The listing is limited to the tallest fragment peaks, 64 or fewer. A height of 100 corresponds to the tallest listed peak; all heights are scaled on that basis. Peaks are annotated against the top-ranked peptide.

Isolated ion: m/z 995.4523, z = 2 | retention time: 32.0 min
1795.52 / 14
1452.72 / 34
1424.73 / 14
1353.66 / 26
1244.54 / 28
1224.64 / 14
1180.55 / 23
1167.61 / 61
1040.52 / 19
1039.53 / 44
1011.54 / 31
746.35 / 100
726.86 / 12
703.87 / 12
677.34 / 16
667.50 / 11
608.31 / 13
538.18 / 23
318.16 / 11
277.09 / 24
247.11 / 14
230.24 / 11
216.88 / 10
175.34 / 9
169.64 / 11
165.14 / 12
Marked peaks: 746.35 = b6 | 1167.61 = b10 | 1039.53 = b9 | 1452.72 = b13 | 1011.54 = a9 | 1244.54 = y12 | 1353.66 = b12 | 277.09 = int. M[+15.9949]E | 538.18 = y5 | 1180.55 = y12-CH4SO | 677.34 = b12 2+ | 1224.64 = b11 | 1424.73 = a13 | 608.31 = int. PPVQGE | 726.86 = b13 2+
Potential peptides:
- RPQYSNPPVQGEVM[+15.9949]EGAD (confidence 90%)
Elemental formula: C83H128N24O31S | Theoretical neutral mass: 1988.8898 Da | Error: +0.1 ppm | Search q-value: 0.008 | Stretches of unproven order: R1-N6, P7-V9, M14-D18

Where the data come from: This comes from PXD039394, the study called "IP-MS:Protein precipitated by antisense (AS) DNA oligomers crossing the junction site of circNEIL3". Material from Homo sapiens was analysed. Sample conditions: strain: MDA-MB-231; material: cell lysate; treatment: pull-down with biotin-labelled antisense circNEIL3 junction probe; extract: streptavidin pull-down, gel band ~45 kDa. Proteins were digested with trypsin. Fragmentation was carried out by HCD, with Q Exactive as the instrument.